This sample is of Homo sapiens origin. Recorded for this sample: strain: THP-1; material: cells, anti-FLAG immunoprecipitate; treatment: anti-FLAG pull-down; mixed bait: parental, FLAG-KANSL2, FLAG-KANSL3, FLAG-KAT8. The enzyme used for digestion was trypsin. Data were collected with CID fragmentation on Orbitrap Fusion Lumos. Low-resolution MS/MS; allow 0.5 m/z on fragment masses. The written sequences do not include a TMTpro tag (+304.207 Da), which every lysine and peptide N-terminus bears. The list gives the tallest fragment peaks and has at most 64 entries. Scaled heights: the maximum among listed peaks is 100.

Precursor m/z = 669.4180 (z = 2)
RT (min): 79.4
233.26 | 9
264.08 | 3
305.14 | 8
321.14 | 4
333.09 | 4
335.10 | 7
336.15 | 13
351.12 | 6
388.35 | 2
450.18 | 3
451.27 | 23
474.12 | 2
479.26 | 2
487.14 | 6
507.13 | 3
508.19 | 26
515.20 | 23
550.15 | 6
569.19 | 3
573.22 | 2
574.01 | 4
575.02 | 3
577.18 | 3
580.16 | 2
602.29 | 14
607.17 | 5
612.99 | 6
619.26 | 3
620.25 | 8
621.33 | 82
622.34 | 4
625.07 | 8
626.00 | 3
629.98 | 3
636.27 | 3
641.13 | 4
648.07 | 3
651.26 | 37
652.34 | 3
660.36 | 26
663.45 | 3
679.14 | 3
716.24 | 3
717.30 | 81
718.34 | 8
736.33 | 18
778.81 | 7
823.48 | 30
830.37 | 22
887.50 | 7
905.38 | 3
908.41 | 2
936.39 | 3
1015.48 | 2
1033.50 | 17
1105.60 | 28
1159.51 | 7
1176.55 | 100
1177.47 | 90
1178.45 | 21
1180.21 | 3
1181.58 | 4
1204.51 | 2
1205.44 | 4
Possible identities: {"PLSDLGK": 0.99}
PTMs: only the fixed ones; Molecular formula: C48[13C]14H106N10[15N]4O17; Monoisotopic mass: 1336.8211 Da; Mass error: +0.2 ppm; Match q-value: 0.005; Neutral mass: 1336.821 Da; Stretches of unproven order: none
Fragment matches: 451.27 is y(1), 508.19 is y(2), 515.20 is b(2), 602.29 is b(3), 621.33 is y(3), 622.34 is y(3) isotope, 660.36 is parent-H2O++, 717.30 is b(4), 736.33 is y(4), 823.48 is y(5), 830.37 is b(5), 887.50 is b(6), 936.39 is y(6)